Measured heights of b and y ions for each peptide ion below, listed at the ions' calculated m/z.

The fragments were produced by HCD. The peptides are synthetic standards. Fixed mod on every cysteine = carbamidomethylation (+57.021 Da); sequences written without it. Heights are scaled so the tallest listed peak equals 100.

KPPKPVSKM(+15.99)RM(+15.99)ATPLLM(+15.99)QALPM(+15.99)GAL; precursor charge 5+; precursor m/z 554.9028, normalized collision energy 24
132.102 58 y(1)
203.139 10 y(2)
226.155 3 b(2)
260.160 4 y(3)
495.607 3 b(13)+++
504.249 34 y(5)
565.653 42 b(15)+++
603.348 65 b(16)+++
617.333 15 y(6)
652.359 41 b(17)+++
688.370 4 y(7)
695.046 32 b(18)+++
718.725 100 b(19)+++
742.907 3 b(13)++
756.419 63 b(20)+++
816.428 4 y(8)
847.976 11 b(15)++
856.789 4 b(23)+++
904.518 8 b(16)++
978.036 6 b(17)++
1077.583 8 b(19)++
1134.125 4 b(20)++

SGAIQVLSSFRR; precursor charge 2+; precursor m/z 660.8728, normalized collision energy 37
145.061 27 b(2)
175.119 65 y(1)
216.098 100 b(3)
329.182 36 b(4)
331.220 2 y(2)
383.222 8 y(6)++
432.756 6 y(7)++
457.241 18 b(5)
496.785 19 y(8)++
553.327 18 y(9)++
556.309 11 b(6)
565.320 6 y(4)
588.846 9 y(10)++
617.357 8 y(11)++
652.353 39 y(5)
669.393 2 b(7)
765.437 26 y(6)
864.505 20 y(7)
992.564 20 y(8)
1146.627 10 b(11)

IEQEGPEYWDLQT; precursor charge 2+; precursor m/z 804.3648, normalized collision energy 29
120.066 21 y(1)
243.134 59 b(2)
248.124 100 y(2)
361.208 18 y(3)
371.193 69 b(3)
476.235 7 y(4)
500.235 46 b(4)
557.257 28 b(5)
654.309 6 b(6)
662.314 18 y(5)
783.352 41 b(7)
825.378 5 y(6)
946.415 53 b(8)
1051.473 6 y(8)
1108.495 4 y(9)
1132.495 21 b(9)
1247.521 58 b(10)
1360.606 13 b(11)

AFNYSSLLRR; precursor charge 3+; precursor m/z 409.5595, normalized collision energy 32
175.119 17 y(1)
219.113 8 b(2)
222.656 1 y(3)++
279.198 1 y(4)++
322.714 4 y(5)++
331.220 1 y(2)
333.156 1 b(3)
366.230 14 y(6)++
444.304 2 y(3)
447.761 32 y(7)++
504.783 100 y(8)++
578.317 21 y(9)++
644.420 3 y(5)
731.452 7 y(6)
894.516 1 y(7)

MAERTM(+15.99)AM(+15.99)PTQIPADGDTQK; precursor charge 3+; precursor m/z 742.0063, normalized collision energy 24
203.085 2 b(2)
404.178 3 b(7)++
416.196 25 y(8)++
477.696 15 b(8)++
548.267 3 y(5)
576.746 15 b(10)++
635.817 13 y(12)++
640.775 23 b(11)++
697.317 30 b(12)++
734.332 5 y(7)
807.349 5 b(7)
831.384 100 y(8)
944.468 12 y(9)
954.384 29 b(8)
1072.527 9 y(10)
1152.485 3 b(10)
1270.627 6 y(12)
1280.543 6 b(11)
1393.627 10 b(12)

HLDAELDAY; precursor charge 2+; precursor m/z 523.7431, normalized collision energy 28
182.081 91 y(1)
251.150 12 b(2)
253.118 29 y(2)
283.632 1 b(5)++
340.174 6 b(6)++
366.177 5 b(3)
368.145 2 y(3)
397.688 6 b(7)++
433.206 1 b(8)++
437.214 11 b(4)
481.229 1 y(4)
566.257 58 b(5)
679.341 26 b(6)
794.368 100 b(7)
865.405 64 b(8)

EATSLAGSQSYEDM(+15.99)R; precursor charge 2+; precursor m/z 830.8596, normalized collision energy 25
175.119 4 y(1)
201.087 4 b(2)
302.135 6 b(3)
322.154 13 y(2)
389.167 6 b(4)
437.181 12 y(3)
502.251 16 b(5)
544.719 1 y(9)++
566.224 15 y(4)
573.288 19 b(6)
580.238 5 y(10)++
630.309 5 b(7)
636.780 6 y(11)++
680.296 9 y(12)++
717.341 4 b(8)
729.287 13 y(5)
730.820 15 y(13)++
766.338 1 y(14)++
816.319 34 y(6)
845.400 4 b(9)
932.432 3 b(10)
944.378 18 y(7)
1031.410 24 y(8)
1088.431 100 y(9)
1159.468 76 y(10)
1224.538 2 b(12)
1272.552 11 y(11)
1339.565 2 b(13)
1359.584 7 y(12)
1460.632 1 y(13)

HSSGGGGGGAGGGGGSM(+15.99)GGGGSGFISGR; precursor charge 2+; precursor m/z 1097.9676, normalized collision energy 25
225.098 100 b(2)
232.140 32 y(2)
319.172 65 y(3)
432.257 19 y(4)
636.346 25 y(6)
725.296 37 b(10)
782.318 21 b(11)
913.895 21 y(24)++
942.406 20 y(25)++
951.464 27 y(11)
985.922 96 y(26)++
1029.438 91 y(27)++
1244.471 18 b(17)
1299.575 19 y(15)
1356.596 18 y(16)
1470.639 17 y(18)
1883.805 20 y(25)
1970.837 21 y(26)

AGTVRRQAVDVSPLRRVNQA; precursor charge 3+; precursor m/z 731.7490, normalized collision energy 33
230.114 3 b(3)
477.286 3 y(8)++
485.283 3 b(5)
520.802 4 y(9)++
527.791 42 b(10)++
570.336 100 y(10)++
577.325 2 b(11)++
587.326 3 y(5)
620.841 3 b(12)++
776.931 4 y(14)++
803.960 3 b(15)++
854.982 5 y(15)++
1054.575 19 b(10)
1139.664 6 y(10)

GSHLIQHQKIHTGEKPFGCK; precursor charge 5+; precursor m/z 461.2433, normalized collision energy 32
145.061 12 b(2)
147.113 38 y(1)
282.120 63 b(3)
304.647 71 y(5)++
307.143 31 y(2)
364.165 64 y(3)
368.694 6 y(6)++
387.206 21 b(7)++
395.204 46 b(4)
451.236 61 b(8)++
461.726 93 y(8)++
467.915 11 y(12)+++
508.288 29 b(5)
511.233 61 y(4)
512.250 55 y(9)++
556.288 36 y(14)+++
580.779 13 y(10)++
608.286 100 y(5)
636.346 21 b(6)
701.369 11 y(12)++
896.484 8 b(16)++
922.445 8 y(8)

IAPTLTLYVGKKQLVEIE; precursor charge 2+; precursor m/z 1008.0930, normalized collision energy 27
148.060 6 y(1)
185.128 5 b(2)
261.145 7 y(2)
383.229 6 b(4)
390.187 3 y(3)
489.255 5 y(4)
496.313 10 b(5)
579.350 11 b(11)++
597.361 12 b(6)
602.340 2 y(5)
707.427 4 b(13)++
710.445 10 b(7)
730.398 2 y(6)
760.440 6 y(13)++
763.969 7 b(14)++
813.503 29 b(15)++
816.982 3 y(14)++
858.493 8 y(7)
873.508 10 b(8)
878.024 40 b(16)++
916.032 100 y(16)++
934.566 47 b(17)++
951.551 13 y(17)++
972.576 12 b(9)
986.588 6 y(8)
1043.609 24 y(9)
1142.678 14 y(10)
1157.693 2 b(11)
1285.788 4 b(12)
1305.741 18 y(11)
1413.846 3 b(13)
1418.825 7 y(12)
1519.873 12 y(13)
1526.930 5 b(14)
1625.999 4 b(15)
1632.957 2 y(14)
1755.042 1 b(16)

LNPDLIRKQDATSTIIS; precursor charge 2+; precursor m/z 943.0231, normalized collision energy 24
219.134 2 y(2)
228.134 14 b(2)
440.214 4 b(4)
553.298 5 b(5)
632.854 1 b(11)++
666.382 5 b(6)
683.378 3 b(12)++
692.383 4 y(7)
723.420 6 y(13)++
726.894 3 b(13)++
777.418 30 b(14)++
822.483 5 b(7)
829.460 31 y(15)++
833.960 78 b(15)++
886.481 2 y(16)++
890.502 100 b(16)++
935.468 2 y(9)
950.578 3 b(8)
1063.563 2 y(10)
1078.637 5 b(9)
1193.664 7 b(10)
1219.664 2 y(11)
1264.701 4 b(11)
1332.748 2 y(12)
1365.749 2 b(12)
1553.828 2 b(14)

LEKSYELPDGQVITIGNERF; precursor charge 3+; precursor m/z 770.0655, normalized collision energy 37
166.086 20 y(1)
243.134 5 b(2)
322.187 10 y(2)
458.261 6 b(4)
565.273 9 y(4)
621.324 19 b(5)
622.294 63 y(5)
723.373 6 y(13)++
735.378 36 y(6)
750.367 14 b(6)
836.426 100 y(7)
863.451 29 b(7)
949.510 58 y(8)
1048.579 16 y(9)
1233.659 6 y(11)
1260.611 9 b(11)